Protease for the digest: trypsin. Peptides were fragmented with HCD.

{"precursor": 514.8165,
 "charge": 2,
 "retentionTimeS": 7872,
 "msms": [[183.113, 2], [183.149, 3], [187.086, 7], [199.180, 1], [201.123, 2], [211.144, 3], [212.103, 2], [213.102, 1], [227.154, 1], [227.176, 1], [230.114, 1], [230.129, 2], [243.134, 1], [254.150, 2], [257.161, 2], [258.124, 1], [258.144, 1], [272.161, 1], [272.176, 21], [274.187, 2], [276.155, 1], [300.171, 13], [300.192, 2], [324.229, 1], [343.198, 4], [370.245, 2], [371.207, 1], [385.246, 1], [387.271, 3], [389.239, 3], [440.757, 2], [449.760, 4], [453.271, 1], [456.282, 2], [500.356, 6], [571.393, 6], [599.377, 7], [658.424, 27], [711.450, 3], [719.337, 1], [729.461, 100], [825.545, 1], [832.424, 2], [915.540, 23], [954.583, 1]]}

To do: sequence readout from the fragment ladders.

The 2+ precursor ion, m/z 514.8165, has neutral mass 1027.618 Da.

Take water plus a proton (19.018) as the start and read the y series from the C-terminus:
y2 274.187: +255.169 = a gap that may be R + V (this step gives no order)
y3 387.271: +113.084 = L/I
y4 500.356: +113.085 = L/I
y5 571.393: +71.037 = A
y6 658.424: +87.031 = S
y7 729.461: +71.037 = A
y8 915.540: +186.079 = W
Step from the last y ion to MH+: 113.09 = L/I

In the b series, reading runs from the N-terminus and begins at a proton (1.007):
b2 300.171: +299.164 = a gap that may be L/I + W (this step gives no order)
b3 371.207: +71.036 = A

That gives LWASALL[255.169]; these steps do not settle the rest. I and L are not distinguished.

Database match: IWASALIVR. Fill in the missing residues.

VR weighs 255.170, for the gap of 255.169.
The peptide's calculated mass is 1027.618 Da.

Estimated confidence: high
Interpreted peaks:
mz,ion
199.180,internal LI-CO
212.103,internal ASA-H2O
227.176,internal LI
230.114,internal ASA
230.129,internal WA-CO
254.150,internal SAL-H2O
257.161,y_2-NH3
258.124,internal WA
272.161,internal SAL
272.176,a_2
274.187,y_2
300.171,b_2
343.198,internal ASAL
370.245,y_3-NH3
371.207,b_3
385.246,internal SALI
387.271,y_3
449.760,y_8-NH3^2
500.356,y_4
571.393,y_5
658.424,y_6
711.450,y_7-H2O
729.461,y_7
915.540,y_8
Further peaks fit a co-eluting peptide: ISNM[+15.9949]KELLPILEK [z=3] - b_2 201.123, y_2 276.155, y_3 389.239, y_5 599.377, b_6 719.337, y_7 825.545, b_7 832.424, y_8 954.583